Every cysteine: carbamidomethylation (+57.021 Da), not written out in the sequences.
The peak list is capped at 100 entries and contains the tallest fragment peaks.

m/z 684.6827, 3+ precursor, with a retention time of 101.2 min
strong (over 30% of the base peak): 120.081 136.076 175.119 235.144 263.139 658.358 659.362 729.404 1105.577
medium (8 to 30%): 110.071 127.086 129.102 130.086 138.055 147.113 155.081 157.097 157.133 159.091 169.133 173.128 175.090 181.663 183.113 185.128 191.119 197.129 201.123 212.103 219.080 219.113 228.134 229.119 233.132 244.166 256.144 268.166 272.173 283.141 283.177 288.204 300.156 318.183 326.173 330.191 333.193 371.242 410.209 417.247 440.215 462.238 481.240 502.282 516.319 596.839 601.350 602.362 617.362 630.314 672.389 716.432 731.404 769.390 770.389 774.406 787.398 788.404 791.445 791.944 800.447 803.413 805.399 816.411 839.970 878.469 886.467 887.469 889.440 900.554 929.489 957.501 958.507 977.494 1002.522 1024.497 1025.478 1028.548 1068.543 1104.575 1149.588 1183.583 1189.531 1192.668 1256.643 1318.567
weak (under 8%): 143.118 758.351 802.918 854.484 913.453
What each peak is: 110.071 = imm(H), 129.102 = a2, 136.076 = imm(Y), 157.097 = b2, 175.119 = y1, 212.103 = internal-GPG, 228.134 = b3, 272.173 = y2, 300.156 = internal-VEA, 371.242 = y3, 502.282 = y4, 601.350 = y5, 672.389 = y6, 729.404 = y7, 774.406 = y15++, 800.447 = y8, 802.918 = y16++, 803.413 = y16++ isotope, 929.489 = y9, 1024.497 = b11, 1028.548 = y10
First choice: VGAGYGPGHDLVEAGAVMVPR
Confidence: near certain, 99%
Mods: none | Formula: C90H142N26O27S | Precursor mass error: +0.2 ppm | Share of listed intensity explained: 24% | Cleavages seen: 14 of 20 | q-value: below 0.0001 | From protein: L-asparaginase (ansA, P9WPX5) | Protein positions: 267-287 | Species: Mycobacterium tuberculosis | Measured neutral mass: 2051.026 Da

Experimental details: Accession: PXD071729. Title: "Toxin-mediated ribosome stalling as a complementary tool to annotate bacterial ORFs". Derived from Mycobacterium tuberculosis H37Rv. The proteins had been digested by trypsin. Spectrometer: Orbitrap Eclipse.